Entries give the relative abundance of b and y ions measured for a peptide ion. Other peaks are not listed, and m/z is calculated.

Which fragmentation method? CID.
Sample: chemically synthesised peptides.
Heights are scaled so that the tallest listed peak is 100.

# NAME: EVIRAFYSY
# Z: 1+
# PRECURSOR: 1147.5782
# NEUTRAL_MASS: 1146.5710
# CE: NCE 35
mass/charge,abundance,label
1018.536,100,y8
966.504,90,b8
919.467,12,y7
879.472,29,b7
806.383,15,y6
716.409,12,b6
650.282,10,y5
579.245,1,y4
569.341,8,b5
498.303,32,b4
432.177,2,y3
342.202,1,b3

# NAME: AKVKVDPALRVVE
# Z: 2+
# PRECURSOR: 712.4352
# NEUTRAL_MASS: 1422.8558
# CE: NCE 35
mass/charge,abundance,label
1276.810,1,b12
1224.731,5,y11
1177.742,1,b11
1125.663,14,y10
1078.673,1,b10
997.568,26,y9
922.572,3,b9
898.499,28,y8
809.488,1,b8
783.472,100,y7
738.451,1,b7
686.420,2,y6
676.917,2,y12++
641.398,47,b6
638.909,42,b12++
615.382,1,y5
612.869,17,y11++
589.374,8,b11++
563.335,9,y10++
539.840,6,b10++
526.371,6,b5
502.298,4,y4
499.287,1,y9++
461.790,1,b9++
427.303,4,b4
405.248,1,b8++
392.240,1,y7++
346.197,1,y3
299.208,5,b3
247.129,1,y2
200.139,1,b2

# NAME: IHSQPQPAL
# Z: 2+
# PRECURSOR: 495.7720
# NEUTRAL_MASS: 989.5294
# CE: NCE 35
mass/charge,abundance,label
877.453,1,y8
859.442,7,b8
788.405,1,b7
740.394,2,y7
691.352,100,b6
653.362,1,y6
563.294,1,b5
525.303,20,y5
466.241,19,b4
439.230,1,y8++
430.225,83,b8++
428.250,1,y4
394.706,19,b7++
346.180,4,b6++
338.182,2,b3
300.192,80,y3
282.150,1,b5++
251.150,2,b2
203.139,1,y2